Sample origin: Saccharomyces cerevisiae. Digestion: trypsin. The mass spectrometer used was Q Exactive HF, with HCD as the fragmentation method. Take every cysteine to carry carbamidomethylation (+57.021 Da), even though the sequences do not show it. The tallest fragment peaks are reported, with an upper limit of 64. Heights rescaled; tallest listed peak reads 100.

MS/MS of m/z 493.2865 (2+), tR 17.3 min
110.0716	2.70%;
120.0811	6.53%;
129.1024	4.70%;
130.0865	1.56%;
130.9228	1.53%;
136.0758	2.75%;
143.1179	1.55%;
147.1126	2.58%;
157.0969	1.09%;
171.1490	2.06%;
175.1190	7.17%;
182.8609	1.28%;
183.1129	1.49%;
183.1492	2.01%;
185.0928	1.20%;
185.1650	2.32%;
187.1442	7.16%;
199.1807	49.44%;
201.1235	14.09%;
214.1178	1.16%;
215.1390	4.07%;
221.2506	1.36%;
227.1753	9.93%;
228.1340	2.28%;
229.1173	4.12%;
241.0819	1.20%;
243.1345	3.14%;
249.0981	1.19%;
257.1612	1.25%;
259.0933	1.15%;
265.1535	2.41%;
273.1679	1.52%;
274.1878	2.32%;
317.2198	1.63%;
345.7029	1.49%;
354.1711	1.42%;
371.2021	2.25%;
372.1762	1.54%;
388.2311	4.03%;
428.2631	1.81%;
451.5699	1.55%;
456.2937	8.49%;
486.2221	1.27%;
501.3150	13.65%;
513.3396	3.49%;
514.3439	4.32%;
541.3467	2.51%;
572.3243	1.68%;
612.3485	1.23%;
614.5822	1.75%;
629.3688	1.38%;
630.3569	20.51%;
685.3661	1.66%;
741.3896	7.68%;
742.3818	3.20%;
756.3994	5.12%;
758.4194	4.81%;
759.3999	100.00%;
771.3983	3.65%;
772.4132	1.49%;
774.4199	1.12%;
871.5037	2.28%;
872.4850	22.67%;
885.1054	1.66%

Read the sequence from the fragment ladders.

Precursor record: m/z 493.2865 | charge 2+ | neutral mass 984.558 Da.

The y-ion series, read from the C-terminus, with a start of 19.018 (water plus a proton):
y1 175.1190: +156.1012 = R
y2 274.1878: +99.0688 = V
y3 388.2311: +114.0433 = N
y4 501.3150: +113.0839 = L/I
y5 630.3569: +129.0419 = E
y6 759.3999: +129.0430 = E
y7 872.4850: +113.0851 = L/I
MH+ - last y ion: 113.08 = L/I

The peptide matched here is IIEELNVR; its mass is calculated as 984.560 Da. The steps do not tell L from I, so the letters chosen there are not shown by the ladders.

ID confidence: near certain, 99%
Explained peaks: 175.12: y1, 199.18: a2, 214.12: int(NV), 215.14: int(IE-CO), 227.18: b2, 228.13: int(LN), 241.08: int(EE-H2O), 243.13: int(IE), 257.16: y2-NH3, 259.09: int(EE), 274.19: y2, 371.20: y3-NH3, 372.18: int(IEE), 388.23: y3, 486.22: int(EELN), 501.32: y4, 612.35: y5-H2O, 630.36: y5, 741.39: y6-H2O, 759.40: y6, 872.49: y7